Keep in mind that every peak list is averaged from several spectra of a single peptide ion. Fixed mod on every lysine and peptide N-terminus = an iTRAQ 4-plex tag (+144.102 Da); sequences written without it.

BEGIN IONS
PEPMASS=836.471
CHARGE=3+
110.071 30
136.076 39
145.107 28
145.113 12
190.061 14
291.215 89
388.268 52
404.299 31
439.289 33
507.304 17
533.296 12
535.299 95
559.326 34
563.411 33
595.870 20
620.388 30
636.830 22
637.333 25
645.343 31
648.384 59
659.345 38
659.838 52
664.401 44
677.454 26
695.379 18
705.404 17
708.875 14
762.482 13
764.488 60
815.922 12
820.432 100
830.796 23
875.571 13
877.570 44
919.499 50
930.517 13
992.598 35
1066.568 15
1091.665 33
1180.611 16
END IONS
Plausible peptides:
- LYNLGDVFNHVVDISNKK | 99%
Formula: C106[13C]9H183N28[15N]3O31
Monoisotopic mass: 2506.3909 Da
Matched intensity: 79%
Labelled peaks: 291.22 y1 | 563.41 y2 | 677.45 y3 | 764.49 y4 | 877.57 y5 | 439.29 y5++ | 992.60 y6 | 1091.67 y7 | 595.87 y8++ | 664.40 y9++ | 930.52 y14++ | 535.30 b3 | 648.38 b4 | 705.40 b5 | 820.43 b6 | 919.50 b7 | 1066.57 b8 | 1180.61 b9 | 659.35 b10++ | 708.88 b11++ | 815.92 b13++ | 507.30 a3 | 620.39 a4 | 830.80 precursor-NH3+++ | 110.07 immonium H | 136.08 immonium Y | 145.11 whole tag | 659.84 b10++ isotope

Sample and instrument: The sample was taken from Plasmodium falciparum. How were the ions fragmented? By HCD.